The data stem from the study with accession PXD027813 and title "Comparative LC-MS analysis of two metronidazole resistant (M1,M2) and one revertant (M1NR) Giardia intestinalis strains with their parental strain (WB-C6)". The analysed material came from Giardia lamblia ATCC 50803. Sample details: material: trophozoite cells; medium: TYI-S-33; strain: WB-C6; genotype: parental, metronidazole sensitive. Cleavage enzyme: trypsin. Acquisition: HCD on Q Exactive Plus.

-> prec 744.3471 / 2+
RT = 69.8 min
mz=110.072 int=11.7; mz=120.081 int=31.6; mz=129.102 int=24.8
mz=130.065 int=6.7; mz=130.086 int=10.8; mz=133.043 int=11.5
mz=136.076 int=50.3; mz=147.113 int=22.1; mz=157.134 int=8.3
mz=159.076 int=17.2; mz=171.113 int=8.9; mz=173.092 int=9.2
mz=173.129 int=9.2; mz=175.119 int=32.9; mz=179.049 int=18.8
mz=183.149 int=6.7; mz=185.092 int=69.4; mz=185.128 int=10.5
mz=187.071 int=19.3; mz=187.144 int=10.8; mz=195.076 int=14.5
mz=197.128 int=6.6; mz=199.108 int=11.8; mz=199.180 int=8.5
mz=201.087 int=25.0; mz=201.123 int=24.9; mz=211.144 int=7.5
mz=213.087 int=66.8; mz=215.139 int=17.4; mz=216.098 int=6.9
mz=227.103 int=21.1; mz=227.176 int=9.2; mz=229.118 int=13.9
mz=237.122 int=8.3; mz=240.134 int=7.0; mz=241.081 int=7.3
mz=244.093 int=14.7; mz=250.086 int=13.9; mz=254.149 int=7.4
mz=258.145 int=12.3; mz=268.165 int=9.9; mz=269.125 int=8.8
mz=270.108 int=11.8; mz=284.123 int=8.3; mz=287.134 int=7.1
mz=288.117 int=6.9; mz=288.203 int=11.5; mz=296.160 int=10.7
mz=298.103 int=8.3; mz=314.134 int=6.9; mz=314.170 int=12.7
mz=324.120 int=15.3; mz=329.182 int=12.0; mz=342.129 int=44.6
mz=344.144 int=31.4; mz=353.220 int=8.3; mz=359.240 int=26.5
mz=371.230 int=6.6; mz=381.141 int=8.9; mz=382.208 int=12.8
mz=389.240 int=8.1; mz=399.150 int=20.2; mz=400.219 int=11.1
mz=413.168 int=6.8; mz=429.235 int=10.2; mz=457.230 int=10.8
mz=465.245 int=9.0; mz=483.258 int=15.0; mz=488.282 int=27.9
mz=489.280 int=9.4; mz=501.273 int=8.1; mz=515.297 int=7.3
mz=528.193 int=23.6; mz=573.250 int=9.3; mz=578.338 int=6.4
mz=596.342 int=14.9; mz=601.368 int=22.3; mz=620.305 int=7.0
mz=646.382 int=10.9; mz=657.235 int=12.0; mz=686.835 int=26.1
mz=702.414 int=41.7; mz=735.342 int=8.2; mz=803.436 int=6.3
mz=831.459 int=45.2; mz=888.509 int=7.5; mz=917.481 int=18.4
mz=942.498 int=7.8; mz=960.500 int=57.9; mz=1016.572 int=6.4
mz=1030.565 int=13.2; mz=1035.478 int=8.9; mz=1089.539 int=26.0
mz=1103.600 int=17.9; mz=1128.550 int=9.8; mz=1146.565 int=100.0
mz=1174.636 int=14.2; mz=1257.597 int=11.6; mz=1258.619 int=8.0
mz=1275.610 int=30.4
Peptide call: DPEGEEETLEALR
Conf.: 50%
Other contenders: DPEGEEETIEALR, 50%
Observed mass: 1486.680 Da
Matched peaks (best match):
- y10, 1146.57
- a2, 185.09
- b2, 213.09
- y8, 960.50
- y7, 831.46
- b3, 342.13
- y6, 702.41
- y1, 175.12
- y11, 1275.61
- y4, 488.28
- y3, 359.24
- y12^2, 686.84
- y9, 1089.54
- internal EA, 201.09
- b5, 528.19
- y5, 601.37
- internal PE, 227.10
- b4, 399.15
- internal EG, 187.07
- internal TL, 215.14
- internal EG-CO, 159.08
- b3-H2O, 324.12
- b2-H2O, 195.08
- internal LEA, 314.17
- b6, 657.24
- internal PE-CO, 199.11
- y11-H2O, 1257.60
- y2, 288.20
- internal TL-CO, 187.14
- internal LEA-H2O, 296.16
- internal AL, 185.13
- y10-H2O, 1128.55
- internal EA-CO, 173.09
- b4-H2O, 381.14
- internal AL-CO, 157.13
- internal PEG, 284.12
- precursor-H2O^2, 735.34
- a3, 314.13
- internal PEGE, 413.17
- internal TL-H2O, 197.13